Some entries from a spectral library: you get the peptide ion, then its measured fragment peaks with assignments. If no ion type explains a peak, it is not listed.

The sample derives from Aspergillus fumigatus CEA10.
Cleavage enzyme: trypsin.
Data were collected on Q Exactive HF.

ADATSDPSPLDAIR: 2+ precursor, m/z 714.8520
868.487/100.0 <y8>
359.242/19.2 <y3>
173.092/13.0 <int. AT>
187.071/12.6 <b2>
258.108/12.5 <b3>
684.401/12.3 <y6>
175.119/11.8 <y1>
1070.542/9.6 <y10>
983.529/6.8 <y9>
341.146/5.2 <b4-H2O>
Est. probability: 99%

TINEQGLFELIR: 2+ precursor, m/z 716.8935
187.144/100.0 <a2>
847.503/36.8 <y7>
175.119/31.7 <y1>
120.081/27.6 <Imm-F>
1218.651/25.3 <y10>
215.139/21.5 <b2>
677.397/20.5 <y5>
975.561/18.9 <y8>
244.094/15.4 <int. NE>
401.284/12.3 <y3>
1104.601/11.1 <y9>
216.098/9.4 <int. NE-CO>
530.329/8.7 <y4>
226.081/8.5 <int. NE-H2O>
288.203/8.1 <y2>
958.537/7.9 <y8-NH3>
790.476/6.4 <y6>
329.182/6.4 <b3>
458.226/5.7 <b4>
372.152/5.1 <int. NEQ>
Est. probability: 99%

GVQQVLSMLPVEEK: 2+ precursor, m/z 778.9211
601.321/100.0 <y5>
129.102/42.6 <a2>
257.125/29.6 <int. QQ>
326.170/27.1 <int. PVE>
932.476/26.4 <y8>
387.188/25.1 <y3-H2O>
285.156/24.1 <b3>
714.415/23.3 <y6>
1045.554/20.9 <y9>
405.193/18.9 <y3>
413.214/16.9 <b4>
157.097/13.6 <b2>
147.112/13.3 <y1>
276.153/12.7 <y2>
Est. probability: 99%

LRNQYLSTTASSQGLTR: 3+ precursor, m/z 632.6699
748.395/100.0 <y7>
136.076/78.9 <Imm-Y>
819.432/64.6 <y8>
675.360/63.8 <b5>
446.271/48.2 <y4>
661.356/44.2 <y6>
788.440/38.6 <b6>
512.291/38.0 <b4>
175.120/35.5 <y1>
920.480/24.0 <y9>
574.333/24.0 <y5>
303.128/22.9 <int. SSQ>
760.442/22.4 <a6>
Est. probability: 99%

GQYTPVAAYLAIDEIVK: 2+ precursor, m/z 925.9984
186.087/100.0 <b2>
136.076/51.4 <Imm-Y>
169.061/32.4 <b2-NH3>
169.134/28.5 <int. PV-CO>
265.118/28.4 <int. YT>
197.128/23.4 <int. PV>
1401.800/23.2 <y13>
349.151/22.5 <b3>
268.166/21.6 <int. PVA>
787.455/16.8 <y7>
237.124/16.4 <int. YT-CO>
339.202/16.2 <int. PVAA>
1063.606/14.9 <y9>
502.268/14.0 <int. PVAAY>
1205.681/13.8 <y11>
900.544/12.8 <y8>
603.337/12.5 <y5>
488.306/10.7 <y4>
1134.644/10.6 <y10>
419.230/10.5 <int. AAYL>
450.192/9.6 <b4>
429.198/9.2 <int. AIDE>
716.416/9.2 <y6>
615.348/9.1 <int. PVAAYL>
147.113/8.8 <y1>
246.181/8.6 <y2>
358.161/8.4 <int. IDE>
129.102/8.2 <y1-H2O>
433.173/6.7 <b4-NH3>
Est. probability: 99%